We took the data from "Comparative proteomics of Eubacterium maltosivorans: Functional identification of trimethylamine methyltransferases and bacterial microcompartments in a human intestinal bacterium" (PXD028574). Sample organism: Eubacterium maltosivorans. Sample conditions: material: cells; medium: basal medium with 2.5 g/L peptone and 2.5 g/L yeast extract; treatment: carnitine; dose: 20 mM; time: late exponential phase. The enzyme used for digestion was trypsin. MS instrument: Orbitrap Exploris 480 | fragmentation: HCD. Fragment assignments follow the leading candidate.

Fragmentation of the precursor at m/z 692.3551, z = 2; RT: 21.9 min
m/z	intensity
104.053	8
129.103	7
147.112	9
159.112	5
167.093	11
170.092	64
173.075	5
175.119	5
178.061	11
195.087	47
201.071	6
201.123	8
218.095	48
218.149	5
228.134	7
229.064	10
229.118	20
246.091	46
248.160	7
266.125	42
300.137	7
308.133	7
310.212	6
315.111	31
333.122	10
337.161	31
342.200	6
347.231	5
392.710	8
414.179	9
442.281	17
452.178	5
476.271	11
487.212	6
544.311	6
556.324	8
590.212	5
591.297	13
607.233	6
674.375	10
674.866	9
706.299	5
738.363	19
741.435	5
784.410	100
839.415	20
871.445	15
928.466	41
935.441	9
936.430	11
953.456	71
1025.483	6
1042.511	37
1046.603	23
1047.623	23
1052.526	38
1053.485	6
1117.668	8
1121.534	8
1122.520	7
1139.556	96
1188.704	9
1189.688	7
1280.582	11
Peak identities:
784.410: y7
928.466: y9
1042.511: y10
229.118: b2
442.281: y4
871.445: y8
104.053: M immonium
1121.534: b11-NH3
556.324: y5
392.710: y7²⁺
201.123: a2
1025.483: y10-NH3
342.200: b3
175.119: y1
Best candidate: LDINGSPMNPVAR, 0.99
Modified residues: none | Mass error: -1.4 ppm | Bond coverage: 8 of 12 | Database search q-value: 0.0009 | From protein: V-type ATP synthase beta chain (atpB, A0A4P9C4Y7) | Residues: 109-121 | Species: Eubacterium maltosivorans | Order not fixed by the main ion series: L1-D2, P7-M8, P10-A12
Probably mixed in: NMSVNTFDEVTK, charge 2, m/z 692.82; its peaks: y1 147.112, b2 246.091, y2 248.160, b3 333.122, y3 347.231, y4 476.271, y5 591.297, y6 738.363, y7 839.415, y8 953.456, y9 1052.526, y10 1139.556